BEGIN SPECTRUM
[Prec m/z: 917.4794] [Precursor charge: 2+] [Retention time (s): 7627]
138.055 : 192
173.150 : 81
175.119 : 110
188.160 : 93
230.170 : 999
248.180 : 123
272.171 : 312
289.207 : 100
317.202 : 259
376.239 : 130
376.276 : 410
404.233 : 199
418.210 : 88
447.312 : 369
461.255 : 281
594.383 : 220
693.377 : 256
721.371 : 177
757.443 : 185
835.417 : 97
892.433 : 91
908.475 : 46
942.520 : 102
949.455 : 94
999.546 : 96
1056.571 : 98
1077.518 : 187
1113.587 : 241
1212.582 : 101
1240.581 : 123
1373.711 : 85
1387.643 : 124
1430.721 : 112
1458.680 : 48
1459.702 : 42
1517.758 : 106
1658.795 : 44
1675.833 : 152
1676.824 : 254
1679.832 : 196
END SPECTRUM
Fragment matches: 376.276 [y1], 447.312 [y2], 594.383 [y3], 757.443 [y4], 942.520 [y6], 999.546 [y7], 1056.571 [y8], 1113.587 [y9], 1373.711 [y11], 1430.721 [y12], 1517.758 [y13], 317.202 [b1], 404.233 [b2], 461.255 [b3], 721.371 [b5], 835.417 [b7], 892.433 [b8], 949.455 [b9], 1077.518 [b10], 1240.581 [b11], 1387.643 [b12], 1458.680 [b13], 289.207 [a1], 376.239 [a2], 693.377 [a5], 1212.582 [a11], 908.475 [p-H2O 2+], 230.170 [intact tag]
Peptide call: [TMT6plex]-SSGPYGGGGQYFAK[TMT6plex] - 99%
Formula: C78[13C]8H126N18[15N]2O24
Calculated monoisotopic mass: 1832.9463 Da
Explained intensity: 76%
Cleavages seen: 12 of 13
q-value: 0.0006
Residues the ladder does not order: P4-Y5

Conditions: The sample originates from Homo sapiens. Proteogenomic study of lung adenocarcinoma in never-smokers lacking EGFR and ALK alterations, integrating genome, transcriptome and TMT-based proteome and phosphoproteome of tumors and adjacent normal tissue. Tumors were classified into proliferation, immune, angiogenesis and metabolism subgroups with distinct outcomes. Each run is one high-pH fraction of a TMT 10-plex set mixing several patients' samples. The sample: material: lung tissue; clinical group: never-smoker lung adenocarcinoma without EGFR or ALK alteration; extract: tryptic peptides, high-pH reversed-phase fraction, global proteome; fraction: 1. Proteolysis: trypsin. Instrument used: Q Exactive. Fragmentation used: HCD.